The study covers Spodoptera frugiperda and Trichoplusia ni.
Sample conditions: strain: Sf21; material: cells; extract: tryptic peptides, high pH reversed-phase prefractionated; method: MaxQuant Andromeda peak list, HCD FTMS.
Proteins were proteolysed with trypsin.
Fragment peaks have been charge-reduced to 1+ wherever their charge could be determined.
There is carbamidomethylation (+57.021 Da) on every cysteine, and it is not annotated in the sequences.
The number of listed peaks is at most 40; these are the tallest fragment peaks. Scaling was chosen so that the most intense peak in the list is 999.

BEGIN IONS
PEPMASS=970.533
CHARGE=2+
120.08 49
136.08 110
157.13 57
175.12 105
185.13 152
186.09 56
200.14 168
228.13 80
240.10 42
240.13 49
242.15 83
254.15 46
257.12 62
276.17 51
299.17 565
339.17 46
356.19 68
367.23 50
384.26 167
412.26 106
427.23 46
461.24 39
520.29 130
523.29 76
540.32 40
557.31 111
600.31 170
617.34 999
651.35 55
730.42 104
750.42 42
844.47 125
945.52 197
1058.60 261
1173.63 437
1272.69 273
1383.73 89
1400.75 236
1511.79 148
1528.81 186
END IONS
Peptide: LANIQQVDLTNLPPFTR
Match probability: 99%
Monoisotopic mass: 1939.0527 Da; Intensity explained: 92%; Backbone bonds with an ion: 14 of 16; Stretches of unproven order: L1-A2, P14-F15
Peak labels:
mz,ion
617.34,y5
299.17,b3
1173.63,y10
1272.69,y11
1058.60,y9
1400.75,y12
945.52,y8
1528.81,y13
600.31,y5-NH3
200.14,internal-NI-CO
384.26,a4
185.13,b2
1511.79,y13-NH3
520.29,y4
844.47,y7
412.26,b4
175.12,y1
730.42,y6
1383.73,y12-NH3
242.15,internal-IQ
228.13,internal-NI
523.29,b5-NH3
356.19,internal-NIQ
257.12,internal-QQ
157.13,a2
186.09,internal-AN
651.35,b6-NH3
276.17,y2
120.08,Imm-F
427.23,internal-ANIQ
750.42,b7-NH3
540.32,b5